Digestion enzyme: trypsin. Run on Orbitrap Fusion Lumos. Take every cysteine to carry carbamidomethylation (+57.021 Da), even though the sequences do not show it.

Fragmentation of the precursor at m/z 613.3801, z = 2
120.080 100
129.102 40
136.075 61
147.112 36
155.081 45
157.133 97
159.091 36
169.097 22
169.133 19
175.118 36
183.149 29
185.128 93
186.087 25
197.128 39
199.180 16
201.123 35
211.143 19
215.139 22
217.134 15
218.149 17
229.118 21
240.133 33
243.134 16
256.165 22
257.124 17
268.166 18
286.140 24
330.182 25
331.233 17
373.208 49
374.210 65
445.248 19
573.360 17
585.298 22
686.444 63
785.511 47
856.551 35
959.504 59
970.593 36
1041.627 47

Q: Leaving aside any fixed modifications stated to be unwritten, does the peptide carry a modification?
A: No modifications to list.

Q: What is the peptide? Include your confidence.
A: ALANAVIELLAK
P(correct): 99%

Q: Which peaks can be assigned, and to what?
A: y1-H2O = 129.102 | y1 = 147.112 | a2 = 157.133 | b2 = 185.128 | y2-NH3 = 201.123 | y2 = 218.149 | b3 = 256.165 | int(ANA) = 257.124 | y3 = 331.233 | y5 = 573.360 | y6 = 686.444 | y7 = 785.511 | y8 = 856.551 | y9 = 970.593 | y10 = 1041.627

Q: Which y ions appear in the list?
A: y1, y2, y3, y5, y6, y7, y8, y9 and y10.